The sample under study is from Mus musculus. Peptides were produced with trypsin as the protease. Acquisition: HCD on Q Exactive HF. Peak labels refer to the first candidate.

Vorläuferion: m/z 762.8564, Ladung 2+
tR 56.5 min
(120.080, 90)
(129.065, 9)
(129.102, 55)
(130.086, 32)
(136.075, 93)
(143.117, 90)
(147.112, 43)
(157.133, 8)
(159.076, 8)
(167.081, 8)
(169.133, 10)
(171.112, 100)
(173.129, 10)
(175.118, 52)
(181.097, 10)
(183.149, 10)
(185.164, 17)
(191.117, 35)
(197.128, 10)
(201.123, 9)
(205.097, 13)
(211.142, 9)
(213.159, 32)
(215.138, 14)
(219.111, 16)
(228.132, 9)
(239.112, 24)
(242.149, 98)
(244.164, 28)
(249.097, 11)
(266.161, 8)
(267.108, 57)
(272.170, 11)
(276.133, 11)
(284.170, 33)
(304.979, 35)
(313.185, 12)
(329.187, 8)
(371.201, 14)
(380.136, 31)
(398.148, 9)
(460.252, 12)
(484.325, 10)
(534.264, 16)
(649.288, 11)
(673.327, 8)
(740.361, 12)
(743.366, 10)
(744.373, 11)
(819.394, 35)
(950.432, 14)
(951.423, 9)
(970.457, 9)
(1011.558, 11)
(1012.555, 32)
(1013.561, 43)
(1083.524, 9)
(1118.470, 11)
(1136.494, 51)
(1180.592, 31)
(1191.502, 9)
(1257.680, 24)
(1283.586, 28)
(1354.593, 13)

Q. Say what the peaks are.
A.
147.11: y_1 +K
284.17: y_2 +H
371.20: y_3 +S
534.26: y_4 +Y
649.29: y_5 +D
819.39: y_7 +GL
950.43: y_8 +M
1136.49: y_10 +GE
1354.59: y_12 +AF
171.11: b_2 +AV
242.15: b_3 +A
129.10: y_1-H2O
130.09: y_1-NH3
266.16: y_2-H2O
744.37: y_6-H2O
1118.47: y_10-H2O
143.12: a_2
191.12: int AF-CO
205.10: int FG
219.11: int AF
276.13: int AFG
120.08: immonium F
136.08: immonium Y

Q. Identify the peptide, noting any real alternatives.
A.
1. AVAFGEMGLDYSHK (very high, 99%)